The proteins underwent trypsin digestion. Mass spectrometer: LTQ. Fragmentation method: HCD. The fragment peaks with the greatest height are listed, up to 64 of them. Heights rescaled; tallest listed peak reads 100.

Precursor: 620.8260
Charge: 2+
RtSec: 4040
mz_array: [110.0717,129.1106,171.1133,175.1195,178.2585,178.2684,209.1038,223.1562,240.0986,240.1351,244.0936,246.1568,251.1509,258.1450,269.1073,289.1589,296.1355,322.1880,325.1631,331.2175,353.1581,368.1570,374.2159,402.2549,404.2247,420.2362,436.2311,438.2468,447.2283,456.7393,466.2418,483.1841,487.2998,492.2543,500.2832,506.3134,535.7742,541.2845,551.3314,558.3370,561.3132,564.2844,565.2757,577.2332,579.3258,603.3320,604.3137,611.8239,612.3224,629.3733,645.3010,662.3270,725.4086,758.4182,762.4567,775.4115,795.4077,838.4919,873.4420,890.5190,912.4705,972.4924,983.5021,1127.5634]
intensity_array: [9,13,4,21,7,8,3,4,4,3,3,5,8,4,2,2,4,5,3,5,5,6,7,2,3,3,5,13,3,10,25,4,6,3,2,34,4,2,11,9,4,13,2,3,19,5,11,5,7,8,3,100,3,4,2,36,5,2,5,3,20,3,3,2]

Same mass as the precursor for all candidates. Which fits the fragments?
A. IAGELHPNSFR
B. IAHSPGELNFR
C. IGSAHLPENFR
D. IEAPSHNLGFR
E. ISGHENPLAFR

Result: C, IGSAHLPENFR.

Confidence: firm
Ions assigned: imm H 110.0717, b2 171.1133, y1 175.1195, int. AH 209.1038, int. HL-CO 223.1562, b3-H2O 240.1351, int. EN 244.0936, int. HL 251.1509, b3 258.1450, int. SAH 296.1355, y2 322.1880, int. GSAH 353.1581, y3 436.2311, a5 438.2468, y7 2+ 456.7393, b5 466.2418, y8 2+ 492.2543, y9 2+ 535.7742, a6 551.3314, b6-H2O 561.3132, y10 2+ 564.2844, y4 565.2757, b6 579.3258, prec-H2O 2+ 611.8239, prec-H2O 2+ 13C 612.3224, y5-NH3 645.3010, y5 662.3270, y6 775.4115, y7 912.4705, y8 983.5021, y10 1127.5634